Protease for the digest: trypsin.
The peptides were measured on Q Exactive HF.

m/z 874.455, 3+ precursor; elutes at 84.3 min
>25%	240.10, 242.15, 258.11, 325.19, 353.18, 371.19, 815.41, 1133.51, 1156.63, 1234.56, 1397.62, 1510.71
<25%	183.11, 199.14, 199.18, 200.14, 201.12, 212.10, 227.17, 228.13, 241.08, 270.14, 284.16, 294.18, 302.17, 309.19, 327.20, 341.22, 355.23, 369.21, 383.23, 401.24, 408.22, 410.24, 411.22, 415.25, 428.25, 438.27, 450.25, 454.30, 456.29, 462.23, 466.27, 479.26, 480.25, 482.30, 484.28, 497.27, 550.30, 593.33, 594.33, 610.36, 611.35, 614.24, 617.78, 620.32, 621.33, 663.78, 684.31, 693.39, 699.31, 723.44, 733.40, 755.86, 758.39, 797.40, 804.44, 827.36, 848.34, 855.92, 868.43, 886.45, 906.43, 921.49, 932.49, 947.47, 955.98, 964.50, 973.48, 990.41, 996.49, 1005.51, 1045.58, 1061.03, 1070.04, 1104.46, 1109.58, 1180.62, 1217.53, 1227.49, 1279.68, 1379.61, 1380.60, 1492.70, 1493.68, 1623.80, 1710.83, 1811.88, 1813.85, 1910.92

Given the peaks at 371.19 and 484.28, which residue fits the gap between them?
Measured gap 113.09 versus residue mass 113.08: a match to leucine or isoleucine (L/I).

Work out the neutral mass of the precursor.
2620.343 Da, i.e. (m/z − 1.00728) × 3.

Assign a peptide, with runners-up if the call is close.
EQLIQVVTSIIYTC(cam)SAGHAAANFK [very high, 99%]

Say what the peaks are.
183.11 int. VT-H2O, 199.14 int. VV, 199.18 int. LI-CO, 200.14 int. QV-CO, 201.12 int. VT, 227.17 int. LI, 228.13 int. QV, 240.10 b2-H2O, 241.08 b2-NH3, 242.15 int. QL, 258.11 b2, 284.16 int. TSI-H2O, 294.18 y2, 302.17 int. TSI, 327.20 int. QVV, 341.22 int. IQV, 353.18 b3-H2O, 355.23 int. QLI, 371.19 b3, 401.24 int. VTSI, 408.22 y3, 415.25 int. TSII, 428.25 int. QVVT, 454.30 int. LIQV, 462.23 y4-NH3, 466.27 b4-H2O, 479.26 y4, 484.28 b4, 550.30 y5, 594.33 b5-H2O, 617.78 y12++, 621.33 y6, 693.39 b6-H2O, 699.31 y13++, 755.86 y14++, 758.39 y7, 815.41 y8, 855.92 y16++, 886.45 y9, 906.43 y17++, 955.98 y18++, 973.48 y10, 1005.51 y19++, 1061.03 y20-NH3++, 1133.51 y11, 1217.53 y12-NH3, 1234.56 y12, 1379.61 y13-H2O, 1380.60 y13-NH3, 1397.62 y13, 1492.70 y14-H2O, 1493.68 y14-NH3, 1510.71 y14, 1623.80 y15, 1710.83 y16, 1811.88 y17, 1910.92 y18
Looks chimeric with: NSYGGFSSTQDTVVALQALSM(ox)FGAR/3 at m/z 875.09, with 450.25 y4, 684.31 y6, 797.40 y7, 868.43 y8, 996.49 y9, 1109.58 y10, 1180.62 y11, 1279.68 y12